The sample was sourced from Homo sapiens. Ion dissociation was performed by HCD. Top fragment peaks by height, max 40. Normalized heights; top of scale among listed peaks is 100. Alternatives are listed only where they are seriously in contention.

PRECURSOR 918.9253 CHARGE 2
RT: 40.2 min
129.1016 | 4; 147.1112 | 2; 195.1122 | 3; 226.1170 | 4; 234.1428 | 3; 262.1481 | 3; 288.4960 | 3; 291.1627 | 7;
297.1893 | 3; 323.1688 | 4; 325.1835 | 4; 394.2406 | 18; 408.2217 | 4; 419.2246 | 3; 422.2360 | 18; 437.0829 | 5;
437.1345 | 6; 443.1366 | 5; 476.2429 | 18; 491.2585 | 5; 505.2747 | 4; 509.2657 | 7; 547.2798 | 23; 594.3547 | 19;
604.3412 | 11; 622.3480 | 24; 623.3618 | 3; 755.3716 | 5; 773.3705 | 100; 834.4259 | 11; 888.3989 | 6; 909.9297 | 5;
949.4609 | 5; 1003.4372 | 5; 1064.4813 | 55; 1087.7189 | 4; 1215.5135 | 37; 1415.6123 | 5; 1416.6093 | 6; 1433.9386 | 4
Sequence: PPAGVSLPDDDPEAGQGSK, near certain, 99%
Formula: C77H121N21O31 | Calculated mass: 1835.8537 Da | Backbone bonds with an ion: 14 of 18 | From protein: Aryl hydrocarbon receptor nuclear translocator (ARNT, P27540) | Species: Homo sapiens | Observed mass: 1835.836 Da
Explained peaks: 147.1112 is y1+, 234.1428 is y2+, 291.1627 is y3+, 419.2246 is y4+, 476.2429 is y5+, 547.2798 is y6+, 773.3705 is y8+, 888.3989 is y9+, 1003.4372 is y10+, 1215.5135 is y12+, 1415.6123 is y14+, 195.1122 is b2+, 323.1688 is b4+, 422.2360 is b5+, 509.2657 is b6+, 622.3480 is b7+, 834.4259 is b9+, 949.4609 is b10+, 1064.4813 is b11+, 129.1016 is y1-H2O+, 755.3716 is y8-H2O+, 491.2585 is b6-H2O+, 604.3412 is b7-H2O+, 394.2406 is a5+, 594.3547 is a7+, 909.9297 is precursor-H2O++, 226.1170 is internal-PAG, 325.1835 is internal-PAGV, 443.1366 is internal-PDDD, 1416.6093 is y14+ isotope